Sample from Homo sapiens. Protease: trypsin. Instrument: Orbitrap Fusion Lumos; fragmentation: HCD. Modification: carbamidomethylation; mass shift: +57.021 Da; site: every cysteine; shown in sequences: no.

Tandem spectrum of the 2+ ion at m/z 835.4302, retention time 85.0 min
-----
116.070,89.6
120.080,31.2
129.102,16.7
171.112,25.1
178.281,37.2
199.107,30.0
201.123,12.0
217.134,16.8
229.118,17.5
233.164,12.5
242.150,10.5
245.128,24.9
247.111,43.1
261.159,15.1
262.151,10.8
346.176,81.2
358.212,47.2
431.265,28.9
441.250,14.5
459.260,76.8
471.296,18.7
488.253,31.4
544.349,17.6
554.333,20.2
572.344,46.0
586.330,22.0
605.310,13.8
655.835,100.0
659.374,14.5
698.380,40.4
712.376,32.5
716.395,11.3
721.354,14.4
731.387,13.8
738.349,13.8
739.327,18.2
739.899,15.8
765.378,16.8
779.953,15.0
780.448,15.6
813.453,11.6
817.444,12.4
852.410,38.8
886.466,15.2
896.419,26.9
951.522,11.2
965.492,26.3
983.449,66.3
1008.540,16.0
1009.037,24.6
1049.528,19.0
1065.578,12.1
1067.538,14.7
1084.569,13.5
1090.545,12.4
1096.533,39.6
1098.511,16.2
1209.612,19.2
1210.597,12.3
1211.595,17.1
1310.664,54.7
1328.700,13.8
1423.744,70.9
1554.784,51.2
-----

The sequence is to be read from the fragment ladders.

For precursor m/z 835.4302 and charge 2+: neutral mass 1668.846 Da.

y series, read from the C-terminus, starting from water plus a proton (19.018):
y1 116.070: +97.052 = P
y2 247.111: +131.041 = M
y? 1098.511: +851.400 = a gap that this step does not resolve
y? 1211.595: +113.084 = L/I
From the last y ion to the whole peptide (MH+): 458.26 = a gap that this step does not resolve

b ions, from the N-terminus, starting at a proton (1.007):
b2 199.107: +198.100 = a gap, perhaps P + T
b3 346.176: +147.069 = F
b4 459.260: +113.084 = L/I
b5 572.344: +113.084 = L/I
b6 659.374: +87.030 = S
b7 716.395: +57.021 = G
b8 817.444: +101.049 = T
b10 1067.538: +250.094 = a gap, perhaps S + Y
b12 1310.664: +243.126 = a gap, perhaps D + K, or R + S
b13 1423.744: +113.080 = L/I
b14 1554.784: +131.040 = M
End of the b ladder to MH+ - H2O: 97.06 = P

What the steps support is [198.100 Da]FLLSGT[250.094 Da][243.126 Da]LMP; they leave the rest open. Leu and Ile weigh the same, so both are written L.

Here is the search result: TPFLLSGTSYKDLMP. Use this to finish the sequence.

The gap of 198.100 is TP, calculated 198.100.
The gap of 250.094 is SY, calculated 250.095.
The gap of 243.126 is KD, calculated 243.122.
Calculated mass 1668.843 Da; observed 1668.846 Da.

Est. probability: 0.90
Other contenders: PTFLLSGTSYKDLMP (0.05)
Fragment assignments (top candidate): y1+ 116.070, immonium F 120.080, a2+ 171.112, b2+ 199.107, int. LS 201.123, int. PF-CO 217.134, int. DL 229.118, int. FL-CO 233.164, int. PF 245.128, y2+ 247.111, int. FL 261.159, b3+ 346.176, int. PFL 358.212, a4+ 431.265, b4-H2O+ 441.250, b4+ 459.260, int. PFLL 471.296, int. KDLM 488.253, a5+ 544.349, b5-H2O+ 554.333, b5+ 572.344, b12++ 655.835, b6+ 659.374, b7-H2O+ 698.380, b13++ 712.376, b7+ 716.395, b8+ 817.444, b9-H2O+ 886.466, b10-H2O+ 1049.528, b10+ 1067.538, y10+ 1098.511, y11+ 1211.595, b12+ 1310.664, b13+ 1423.744, b14+ 1554.784